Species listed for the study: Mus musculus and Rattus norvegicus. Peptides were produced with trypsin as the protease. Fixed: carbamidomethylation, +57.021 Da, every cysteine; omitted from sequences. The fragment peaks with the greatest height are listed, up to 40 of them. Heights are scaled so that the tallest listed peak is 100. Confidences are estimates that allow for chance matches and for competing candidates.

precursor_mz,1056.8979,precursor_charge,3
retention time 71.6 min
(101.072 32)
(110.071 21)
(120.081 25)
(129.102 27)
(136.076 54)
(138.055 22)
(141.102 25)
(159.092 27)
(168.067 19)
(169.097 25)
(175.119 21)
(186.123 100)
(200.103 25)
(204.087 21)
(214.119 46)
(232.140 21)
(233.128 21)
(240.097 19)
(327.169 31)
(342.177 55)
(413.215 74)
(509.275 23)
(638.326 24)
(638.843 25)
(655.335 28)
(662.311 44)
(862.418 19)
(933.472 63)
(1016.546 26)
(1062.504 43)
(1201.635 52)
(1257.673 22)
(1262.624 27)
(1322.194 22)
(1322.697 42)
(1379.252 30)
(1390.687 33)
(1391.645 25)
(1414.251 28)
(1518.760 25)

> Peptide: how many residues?
29 residues in total.

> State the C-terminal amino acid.
Arginine, written R.

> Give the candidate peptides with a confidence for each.
NVQALEIELQSQLALKQSLEASLAETEGR [firm]

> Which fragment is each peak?
186.12 (a2); 413.22 (b4); 933.47 (y9); 342.18 (b3); 214.12 (b2); 662.31 (y6); 1062.50 (y10); 1322.70 (y24++ iso1); 1390.69 (y13); 101.07 (imm Q); 1414.25 (y26++); 655.34 (b6); 1262.62 (y12); 1518.76 (y14); 200.10 (internal-QA); 509.28 (b5-NH3); 1322.19 (y24++); 1257.67 (y23++); 232.14 (y2); 175.12 (y1); 862.42 (y8)